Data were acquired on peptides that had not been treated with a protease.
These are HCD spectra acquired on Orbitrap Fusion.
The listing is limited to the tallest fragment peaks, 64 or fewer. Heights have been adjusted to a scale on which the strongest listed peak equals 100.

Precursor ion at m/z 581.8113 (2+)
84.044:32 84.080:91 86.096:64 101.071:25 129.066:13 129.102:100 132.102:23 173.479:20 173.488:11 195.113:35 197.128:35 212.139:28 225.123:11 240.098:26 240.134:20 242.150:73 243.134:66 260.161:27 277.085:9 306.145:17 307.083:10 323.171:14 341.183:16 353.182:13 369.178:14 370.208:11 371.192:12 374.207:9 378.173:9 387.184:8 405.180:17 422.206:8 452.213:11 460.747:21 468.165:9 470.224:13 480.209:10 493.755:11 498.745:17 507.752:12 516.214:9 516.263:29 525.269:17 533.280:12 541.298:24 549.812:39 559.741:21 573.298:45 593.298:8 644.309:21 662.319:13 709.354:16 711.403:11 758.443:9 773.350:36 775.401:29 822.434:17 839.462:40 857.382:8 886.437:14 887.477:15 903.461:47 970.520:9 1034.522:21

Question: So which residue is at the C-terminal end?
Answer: Leucine or isoleucine, L/I.

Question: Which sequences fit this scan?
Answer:
1. KM(+15.99)EKEIQQL, 99%

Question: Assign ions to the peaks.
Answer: y_1 (132.102), y_2 (260.161), y_6 (758.443), y_7 (887.477), y_8 (1034.522), b_3 (405.180), b_4 (533.280), b_5 (662.319), b_6 (775.401), b_7 (903.461), b_8^2 (516.263), y_2-H2O (242.150), y_2-NH3 (243.134), y_3-H2O (370.208), y_3-NH3 (371.192), y_8-CH4SO (970.520), b_2-CH4SO (212.139), b_3-CH4SO (341.183), b_5-H2O (644.309), b_6-CH4SO (711.403), b_7-CH4SO (839.462), b_7-NH3 (886.437), b_8-NH3^2 (507.752), precursor-CH4SO^2 (549.812), precursor-NH3^2 (573.298), immonium E-H2O (84.044), immonium K-NH3 (84.080), immonium L/I (86.096), immonium Q (101.071)

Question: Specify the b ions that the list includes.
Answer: b3, b4, b5, b6, b7 and b8.

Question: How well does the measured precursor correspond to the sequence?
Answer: The mass error is +1.5 ppm, as the calculated m/z is 581.8105.

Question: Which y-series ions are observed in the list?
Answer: y1, y2, y6, y7 and y8.

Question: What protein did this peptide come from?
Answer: Centrosomal protein of 95 kDa (CEP95, Q96GE4), residues 775 to 783.